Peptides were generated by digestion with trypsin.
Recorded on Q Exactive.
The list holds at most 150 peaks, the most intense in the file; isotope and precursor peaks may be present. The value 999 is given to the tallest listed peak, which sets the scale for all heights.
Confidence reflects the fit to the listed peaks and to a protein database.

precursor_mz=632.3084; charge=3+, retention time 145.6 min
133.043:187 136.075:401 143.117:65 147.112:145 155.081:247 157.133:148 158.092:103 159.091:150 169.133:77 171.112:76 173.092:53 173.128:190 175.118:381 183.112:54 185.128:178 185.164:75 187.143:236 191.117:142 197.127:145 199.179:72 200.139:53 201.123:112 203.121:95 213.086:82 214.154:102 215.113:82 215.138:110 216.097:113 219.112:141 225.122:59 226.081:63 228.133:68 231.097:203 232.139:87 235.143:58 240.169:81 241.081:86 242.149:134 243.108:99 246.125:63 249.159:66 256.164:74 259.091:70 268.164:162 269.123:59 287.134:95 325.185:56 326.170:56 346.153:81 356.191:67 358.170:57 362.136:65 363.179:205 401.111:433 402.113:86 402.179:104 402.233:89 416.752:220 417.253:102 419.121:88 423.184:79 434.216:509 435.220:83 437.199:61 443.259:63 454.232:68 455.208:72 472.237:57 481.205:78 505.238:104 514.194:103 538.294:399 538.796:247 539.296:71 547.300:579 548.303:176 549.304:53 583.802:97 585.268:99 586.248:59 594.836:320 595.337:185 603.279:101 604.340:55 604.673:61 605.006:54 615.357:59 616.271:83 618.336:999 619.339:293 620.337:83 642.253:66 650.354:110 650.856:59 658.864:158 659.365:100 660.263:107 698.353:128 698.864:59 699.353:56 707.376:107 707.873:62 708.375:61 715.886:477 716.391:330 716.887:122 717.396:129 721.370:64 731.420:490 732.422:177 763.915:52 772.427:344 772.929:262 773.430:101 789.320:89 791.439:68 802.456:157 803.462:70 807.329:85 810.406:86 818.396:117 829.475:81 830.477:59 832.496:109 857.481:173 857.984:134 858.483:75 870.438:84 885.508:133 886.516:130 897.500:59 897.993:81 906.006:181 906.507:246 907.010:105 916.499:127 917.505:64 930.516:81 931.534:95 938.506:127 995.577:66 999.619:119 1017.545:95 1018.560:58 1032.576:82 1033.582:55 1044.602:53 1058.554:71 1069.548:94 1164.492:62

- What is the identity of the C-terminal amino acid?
  R, arginine.

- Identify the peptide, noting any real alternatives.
  EEC(+57.02)LQFATNALALAMGR
Probability: 99%

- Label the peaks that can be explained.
  133.043 imm. C(cam) | 158.092 y1-NH3+ | 175.118 y1+ | 215.113 y2-NH3+ | 231.097 a2+ | 232.139 y2+ | 241.081 b2-H2O+ | 256.164 ALA internal | 259.091 b2+ | 269.123 ATN-H2O internal | 287.134 ATN internal | 346.153 y3-NH3+ | 358.170 ATNA internal | 363.179 y3+ | 401.111 b3-H2O+ | 402.113 b3-H2O+ isotope | 402.179 C(+57.02)LQ internal | 419.121 b3+ | 434.216 y4+ | 435.220 y4+ isotope | 514.194 b4-H2O+ | 547.300 y5+ | 548.303 y5+ isotope | 549.304 y5+ 2nd isotope | 618.336 y6+ | 619.339 y6+ isotope | 620.337 y6+ 2nd isotope | 642.253 b5-H2O+ | 660.263 b5+ | 731.420 y7+ | 732.422 y7+ isotope | 789.320 b6-H2O+ | 802.456 y8+ | 803.462 y8+ isotope | 807.329 b6+ | 810.406 y15-NH3++ | 916.499 y9+ | 917.505 y9+ isotope | 1017.545 y10+ | 1164.492 b10+

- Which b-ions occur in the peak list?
  b2, b3, b5, b6 and b10.

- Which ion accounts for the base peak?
  The peak at m/z 618.336 is y6+: the last 6 residues (ALAMGR), charge 1+.